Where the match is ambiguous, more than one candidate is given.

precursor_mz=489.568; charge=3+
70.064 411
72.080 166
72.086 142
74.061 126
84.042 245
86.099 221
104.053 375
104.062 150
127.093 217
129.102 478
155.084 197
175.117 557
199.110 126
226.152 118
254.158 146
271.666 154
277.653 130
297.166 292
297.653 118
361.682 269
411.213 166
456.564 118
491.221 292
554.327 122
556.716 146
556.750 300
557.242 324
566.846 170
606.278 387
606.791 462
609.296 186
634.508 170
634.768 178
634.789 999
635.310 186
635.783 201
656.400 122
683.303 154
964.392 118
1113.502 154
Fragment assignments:
175.117	y1
297.166	y4++
361.682	y5++
491.221	y8++
556.750	y9++
606.278	y10++
634.789	y11++
683.303	y12++
199.110	b2
74.061	a1
70.064	P immonium
72.080	V immonium
104.053	M immonium
Likeliest peptide: TPGVMGSDEFRDR
Estimated confidence: very strong, 99%
Chemical formula: C60H95N19O22S
Monoisotopic mass: 1465.6620 Da
Intensity explained: 46%
Cleavages seen: 8 of 12
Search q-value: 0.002
From protein: Probable cytosol aminopeptidase (pepA, A0A2U9PTM9)
Residues: 403-415
Taxon: Mycolicibacterium smegmatis
Precursor neutral mass: 1465.682 Da

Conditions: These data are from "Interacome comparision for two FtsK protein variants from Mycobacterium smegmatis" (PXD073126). The sample was sourced from Mycolicibacterium smegmatis MKD8. The study asks which proteins interact with mycobacterial FtsK through its unusual N-terminal extension. Full-length FtsK and an N-terminally truncated FtsK (sFtsK), each C-terminally fused to HaloTag and expressed in Mycobacterium smegmatis, were pulled down with HaloTag beads. Their interactomes were compared by LC-MS/MS in four biological replicates each. The sample: material: cell lysate; genotype: N-terminally truncated FtsK-HaloTag (sFtsK-HT); time: exponential phase (OD600 about 0.8); extract: HaloTag affinity pull-down, on-bead tryptic digest. Proteolysis was carried out with trypsin. Tandem mass spectra were obtained on Synapt XS.